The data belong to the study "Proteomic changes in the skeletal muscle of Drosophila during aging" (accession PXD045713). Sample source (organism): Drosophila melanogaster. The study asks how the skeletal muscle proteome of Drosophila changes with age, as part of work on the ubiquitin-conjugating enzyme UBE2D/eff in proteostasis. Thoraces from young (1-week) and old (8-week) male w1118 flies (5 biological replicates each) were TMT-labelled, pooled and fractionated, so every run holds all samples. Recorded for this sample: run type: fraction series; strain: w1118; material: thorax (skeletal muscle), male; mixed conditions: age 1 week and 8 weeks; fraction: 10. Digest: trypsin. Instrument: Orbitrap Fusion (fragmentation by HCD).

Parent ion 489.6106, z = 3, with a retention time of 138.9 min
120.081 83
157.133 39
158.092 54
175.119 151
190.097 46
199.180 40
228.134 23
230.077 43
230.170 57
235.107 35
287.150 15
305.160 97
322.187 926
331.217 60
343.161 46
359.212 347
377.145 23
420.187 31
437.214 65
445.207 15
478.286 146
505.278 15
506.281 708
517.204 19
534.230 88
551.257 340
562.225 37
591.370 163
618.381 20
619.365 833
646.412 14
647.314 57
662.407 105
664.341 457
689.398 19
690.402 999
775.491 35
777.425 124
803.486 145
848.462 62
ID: [+229.1629]-EFLAILNDFR
P(correct): 0.99
Formula: C66[13C]4H108N15[15N]O18
Matched intensity: 95%
Backbone bonds with an ion: 9 of 9
Source protein: Short stop, isoform H (shot, A1Z9J3)
Residues: 5129-5138
Order not shown by the fragments: none
Annotation:
* 120.081 = imm. F
* 158.092 = y1-NH3
* 175.119 = y1
* 228.134 = internal-LN
* 230.077 = internal-ND
* 230.170 = whole tag
* 305.160 = y2-NH3
* 322.187 = y2
* 331.217 = a1
* 343.161 = internal-LND
* 359.212 = b1
* 377.145 = internal-NDF
* 420.187 = y3-NH3
* 437.214 = y3
* 478.286 = a2
* 506.281 = b2
* 534.230 = y4-NH3
* 551.257 = y4
* 591.370 = a3
* 619.365 = b3
* 647.314 = y5-NH3
* 662.407 = a4
* 664.341 = y5
* 690.402 = b4
* 775.491 = a5
* 777.425 = y6
* 803.486 = b5
* 848.462 = y7